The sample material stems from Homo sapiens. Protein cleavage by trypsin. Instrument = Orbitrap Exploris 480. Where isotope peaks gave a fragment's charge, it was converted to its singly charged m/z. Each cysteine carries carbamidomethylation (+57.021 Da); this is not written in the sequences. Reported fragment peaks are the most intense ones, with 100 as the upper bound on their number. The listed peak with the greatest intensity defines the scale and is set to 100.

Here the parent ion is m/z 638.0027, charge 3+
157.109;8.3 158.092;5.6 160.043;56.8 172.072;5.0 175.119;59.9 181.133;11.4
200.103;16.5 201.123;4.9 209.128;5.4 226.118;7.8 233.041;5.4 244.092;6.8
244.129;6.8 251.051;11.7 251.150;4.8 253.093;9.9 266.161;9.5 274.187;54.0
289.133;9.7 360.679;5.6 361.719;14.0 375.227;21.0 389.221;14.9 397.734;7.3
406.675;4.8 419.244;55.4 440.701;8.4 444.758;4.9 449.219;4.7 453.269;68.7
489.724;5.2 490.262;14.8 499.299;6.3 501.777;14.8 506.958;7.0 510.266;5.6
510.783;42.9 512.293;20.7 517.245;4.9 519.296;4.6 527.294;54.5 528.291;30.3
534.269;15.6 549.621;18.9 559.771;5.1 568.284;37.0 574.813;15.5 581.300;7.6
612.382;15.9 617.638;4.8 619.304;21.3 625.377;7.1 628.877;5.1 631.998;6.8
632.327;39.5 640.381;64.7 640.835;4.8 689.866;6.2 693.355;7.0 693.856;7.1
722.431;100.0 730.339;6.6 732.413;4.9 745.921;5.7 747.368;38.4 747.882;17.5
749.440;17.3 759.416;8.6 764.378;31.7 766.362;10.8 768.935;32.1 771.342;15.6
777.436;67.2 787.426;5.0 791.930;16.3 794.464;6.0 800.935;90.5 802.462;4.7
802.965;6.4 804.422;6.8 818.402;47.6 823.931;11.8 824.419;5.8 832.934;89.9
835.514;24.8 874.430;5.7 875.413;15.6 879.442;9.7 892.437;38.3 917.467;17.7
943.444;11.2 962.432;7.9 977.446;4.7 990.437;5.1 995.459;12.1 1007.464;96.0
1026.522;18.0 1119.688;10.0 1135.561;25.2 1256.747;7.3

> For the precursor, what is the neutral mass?
(m/z − 1.00728) × 3 = 1910.986 Da.

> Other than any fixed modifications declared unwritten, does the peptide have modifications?
Negative.

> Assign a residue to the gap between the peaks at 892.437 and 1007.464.
Observed difference: 115.027. Matching residue: aspartate (D). Residue mass: 115.027.

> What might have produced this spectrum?
RQLELHKDQMVDIMR
Confidence in the match: secure, 99%

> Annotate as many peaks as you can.
157.11: y1-H2O, 158.09: y1-NH3, 175.12: y1, 244.09: internal-DQ, 244.13: internal-KD, 251.15: internal-LH, 266.16: internal-HK, 289.13: y2-NH3, 389.22: b6++, 419.24: y3, 444.76: b7-NH3++, 453.27: b7++, 499.30: a4, 501.78: b8-H2O++, 510.27: b4-NH3, 510.78: b8++, 517.25: y4-NH3, 527.29: b4, 534.27: y4, 559.77: y9-NH3++, 568.28: y9++, 574.81: b9++, 612.38: a5, 632.00: p-H2O+++, 632.33: p-NH3+++, 640.38: b5, 689.87: b11++, 693.36: y11++, 693.86: y11++ 13C, 749.44: a6, 764.38: y6, 777.44: b6, 874.43: y7-H2O, 875.41: y7-NH3, 892.44: y7, 990.44: y8-NH3, 1007.46: y8, 1135.56: y9

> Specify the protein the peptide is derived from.
Serine-protein kinase ATM (ATM, Q13315), residues 1619 to 1633.